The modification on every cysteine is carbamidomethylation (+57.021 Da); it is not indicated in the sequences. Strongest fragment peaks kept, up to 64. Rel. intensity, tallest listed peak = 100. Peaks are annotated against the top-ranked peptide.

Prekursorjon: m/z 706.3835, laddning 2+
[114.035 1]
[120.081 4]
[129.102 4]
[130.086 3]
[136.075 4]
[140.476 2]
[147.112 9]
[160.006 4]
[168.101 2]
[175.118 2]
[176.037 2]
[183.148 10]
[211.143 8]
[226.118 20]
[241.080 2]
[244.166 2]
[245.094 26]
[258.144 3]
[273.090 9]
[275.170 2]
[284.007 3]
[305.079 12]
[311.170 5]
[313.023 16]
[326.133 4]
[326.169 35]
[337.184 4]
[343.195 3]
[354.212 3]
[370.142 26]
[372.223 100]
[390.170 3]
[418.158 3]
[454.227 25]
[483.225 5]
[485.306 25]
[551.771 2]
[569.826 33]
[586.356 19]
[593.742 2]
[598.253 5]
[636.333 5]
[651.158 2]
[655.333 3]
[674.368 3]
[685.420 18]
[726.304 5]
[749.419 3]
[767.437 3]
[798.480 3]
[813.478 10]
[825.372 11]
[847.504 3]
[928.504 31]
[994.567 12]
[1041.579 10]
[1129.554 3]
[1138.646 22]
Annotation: 147.112 y(1) +K, 275.170 y(2) +Q, 372.223 y(3) +P, 485.306 y(4) +L, 586.356 y(5) +T, 685.420 y(6) +V, 813.478 y(7) +Q, 928.504 y(8) +D, 1138.646 y(10) +PL, 569.826 y(10) 2+, 129.102 y(1)-H2O, 130.086 y(1)-NH3, 258.144 y(2)-NH3, 354.212 y(3)-H2O, 183.148 int(LP-CO), 211.143 int(LP), 226.118 int(PQ), 326.169 int(PLD), 454.227 int(PLDQ)
Best candidate: CLPLDQVTLPQK (confidence 0.99)
Mods: only the fixed ones
Chemical formula: C62H106N16O19S
Error: -1.2 ppm
Explained intensity: 64%
Backbone bonds with an ion: 9 of 11
Precursor neutral mass: 1410.752 Da
Residues the ladder does not order: C1-L2, P3-L4

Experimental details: The sample was sourced from Homo sapiens. Fragmentation method: HCD.